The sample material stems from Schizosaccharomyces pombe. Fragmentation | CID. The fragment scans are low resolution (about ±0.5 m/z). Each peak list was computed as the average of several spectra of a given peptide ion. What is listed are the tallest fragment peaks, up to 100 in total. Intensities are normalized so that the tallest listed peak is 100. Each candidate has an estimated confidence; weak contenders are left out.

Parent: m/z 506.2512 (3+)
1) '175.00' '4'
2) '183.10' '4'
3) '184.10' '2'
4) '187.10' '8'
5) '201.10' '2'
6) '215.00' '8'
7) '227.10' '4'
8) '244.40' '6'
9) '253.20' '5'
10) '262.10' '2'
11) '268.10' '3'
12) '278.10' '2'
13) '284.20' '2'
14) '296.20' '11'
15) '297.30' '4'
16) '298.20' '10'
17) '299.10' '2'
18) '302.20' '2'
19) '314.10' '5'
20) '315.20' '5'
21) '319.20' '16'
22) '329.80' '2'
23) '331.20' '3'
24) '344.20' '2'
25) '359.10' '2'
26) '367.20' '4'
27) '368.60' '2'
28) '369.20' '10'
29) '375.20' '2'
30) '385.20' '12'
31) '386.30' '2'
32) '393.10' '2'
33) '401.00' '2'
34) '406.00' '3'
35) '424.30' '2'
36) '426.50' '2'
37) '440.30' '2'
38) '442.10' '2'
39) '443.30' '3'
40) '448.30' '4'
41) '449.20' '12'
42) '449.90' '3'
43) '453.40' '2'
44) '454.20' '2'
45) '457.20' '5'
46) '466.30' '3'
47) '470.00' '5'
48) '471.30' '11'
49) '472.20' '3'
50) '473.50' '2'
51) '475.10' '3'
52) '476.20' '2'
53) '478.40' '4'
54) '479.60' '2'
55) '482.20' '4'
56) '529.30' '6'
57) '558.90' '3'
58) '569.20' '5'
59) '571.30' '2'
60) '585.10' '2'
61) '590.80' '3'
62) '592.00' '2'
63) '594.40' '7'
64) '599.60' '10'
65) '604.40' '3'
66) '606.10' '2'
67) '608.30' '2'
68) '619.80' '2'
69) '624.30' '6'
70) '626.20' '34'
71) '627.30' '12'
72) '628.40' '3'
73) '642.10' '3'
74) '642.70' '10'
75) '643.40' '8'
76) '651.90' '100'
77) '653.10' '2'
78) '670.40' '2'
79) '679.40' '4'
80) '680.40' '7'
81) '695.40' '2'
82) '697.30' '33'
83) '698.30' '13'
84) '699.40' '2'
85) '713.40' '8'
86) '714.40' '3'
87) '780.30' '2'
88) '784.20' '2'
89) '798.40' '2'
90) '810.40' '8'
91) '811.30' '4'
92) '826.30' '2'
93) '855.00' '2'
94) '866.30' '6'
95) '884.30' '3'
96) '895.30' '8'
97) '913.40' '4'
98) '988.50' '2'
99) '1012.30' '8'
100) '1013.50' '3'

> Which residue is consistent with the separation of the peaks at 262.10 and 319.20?
Gap: 57.10 | Match: glycine (G) | Residue mass: 57.02

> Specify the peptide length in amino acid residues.
The peptide is 14 residues long.

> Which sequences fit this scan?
{"DVDAKPEASVWGSR": "99%"}

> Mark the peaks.
651.90 y12^2, 626.20 b6, 319.20 y3, 627.30 b6 M+1, 369.20 b7-H2O^2, 642.70 y12-H2O^2, 599.60 b11^2, 187.10 a2, 215.00 b2, 895.30 b9-H2O, 1012.30 b10, 594.40 y11^2, 529.30 b5, 913.40 b9, 175.00 y1, 558.90 y10^2, 826.30 b8, 262.10 y2, 988.50 y9

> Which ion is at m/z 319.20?
m/z 319.20 is assigned as y3, that is, the last 3 residues (GSR), charge 1+.

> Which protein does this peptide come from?
Actin-related protein 2/3 complex subunit 1 (arc1, P78774), residues 179 to 192.